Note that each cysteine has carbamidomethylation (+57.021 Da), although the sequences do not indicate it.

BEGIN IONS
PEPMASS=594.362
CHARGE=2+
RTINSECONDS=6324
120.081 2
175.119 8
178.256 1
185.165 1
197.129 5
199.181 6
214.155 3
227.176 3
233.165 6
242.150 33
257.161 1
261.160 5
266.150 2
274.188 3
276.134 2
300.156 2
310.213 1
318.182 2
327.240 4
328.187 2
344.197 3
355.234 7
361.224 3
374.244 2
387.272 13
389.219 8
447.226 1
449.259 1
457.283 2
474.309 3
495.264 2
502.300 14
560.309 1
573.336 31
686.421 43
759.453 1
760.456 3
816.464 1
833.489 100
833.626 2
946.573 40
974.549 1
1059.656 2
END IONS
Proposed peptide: GAIIFLADLVR (0.99)
Mods: none; Molecular formula: C56H94N14O14; Calculated monoisotopic mass: 1186.7074 Da; Matched intensity: 89%; Bonds covered: 9 of 10; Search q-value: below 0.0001
Fragment matches: 120.08 (immonium F), 175.12 (y1), 199.18 (internal-II-CO), 214.16 (a3), 227.18 (internal-II), 233.17 (internal-IF-CO), 242.15 (b3), 257.16 (y2-NH3), 261.16 (internal-IF), 274.19 (y2), 300.16 (internal-LAD), 327.24 (a4), 328.19 (internal-DLV), 355.23 (b4), 374.24 (internal-IIF), 387.27 (y3), 447.23 (internal-FLAD), 474.31 (a5), 502.30 (b5), 573.34 (y5), 686.42 (b7), 816.46 (y7-NH3), 833.49 (y7), 946.57 (y8), 1059.66 (y9)

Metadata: Organism of origin: Moorella thermoacetica ATCC 39073. The digest was prepared with trypsin. Acquisition: HCD on Orbitrap Fusion Lumos.